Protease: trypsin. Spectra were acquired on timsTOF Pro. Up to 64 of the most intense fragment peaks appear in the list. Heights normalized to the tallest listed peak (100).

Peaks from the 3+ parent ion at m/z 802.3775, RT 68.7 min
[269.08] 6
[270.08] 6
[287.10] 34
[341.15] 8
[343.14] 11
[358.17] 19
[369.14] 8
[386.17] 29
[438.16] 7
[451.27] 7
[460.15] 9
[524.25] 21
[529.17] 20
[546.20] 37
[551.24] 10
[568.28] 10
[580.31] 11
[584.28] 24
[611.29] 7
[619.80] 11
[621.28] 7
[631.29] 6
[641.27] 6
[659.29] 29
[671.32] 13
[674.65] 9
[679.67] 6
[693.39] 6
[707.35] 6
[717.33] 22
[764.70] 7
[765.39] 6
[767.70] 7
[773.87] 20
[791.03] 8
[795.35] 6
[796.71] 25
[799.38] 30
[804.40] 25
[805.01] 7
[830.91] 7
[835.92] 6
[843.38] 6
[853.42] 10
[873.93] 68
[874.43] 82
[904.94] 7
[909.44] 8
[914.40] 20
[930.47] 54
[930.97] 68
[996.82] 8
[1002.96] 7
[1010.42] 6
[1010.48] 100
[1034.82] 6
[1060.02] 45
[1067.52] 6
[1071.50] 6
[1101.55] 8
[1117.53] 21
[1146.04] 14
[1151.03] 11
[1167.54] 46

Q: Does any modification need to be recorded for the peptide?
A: Yes. Reportable: carbamidomethylation on C5.

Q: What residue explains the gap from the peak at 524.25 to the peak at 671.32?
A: A difference of 147.07 is observed; it matches phenylalanine (F), residue mass 147.07.

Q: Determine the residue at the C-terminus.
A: It is arginine (R).

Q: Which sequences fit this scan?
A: NGDVC(cam)ISILHEPGVDQFGYER
Confidence: 99%

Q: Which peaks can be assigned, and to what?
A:
- 269.08: b3-H2O
- 270.08: b3-NH3
- 287.10: b3
- 358.17: a4
- 369.14: b4-NH3
- 386.17: b4
- 451.27: SILH internal
- 524.25: y4
- 529.17: b5-NH3
- 546.20: b5
- 584.28: y10²⁺
- 619.80: b11²⁺
- 631.29: a6
- 641.27: b6-H2O
- 659.29: b6
- 671.32: y5
- 717.33: y12²⁺
- 773.87: y13²⁺
- 796.71: p-NH3³⁺
- 799.38: y6
- 873.93: y15²⁺
- 874.43: y15²⁺+i
- 914.40: y7
- 930.47: y16²⁺
- 930.97: y16²⁺+i
- 1010.48: y17²⁺
- 1060.02: y18²⁺
- 1117.53: y19²⁺
- 1146.04: y20²⁺
- 1167.54: y10

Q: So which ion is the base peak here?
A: For m/z 1010.48, the assignment is y17²⁺: the last 17 residues (CISILHEPGVDQFGYER), charge 2+.

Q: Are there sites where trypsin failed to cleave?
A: It has none.

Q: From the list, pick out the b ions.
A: b3, b4, b5, b6 and b11.

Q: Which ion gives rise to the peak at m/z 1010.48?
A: You are looking at y17²⁺ at m/z 1010.48, which corresponds to the last 17 residues (CISILHEPGVDQFGYER), charge 2+.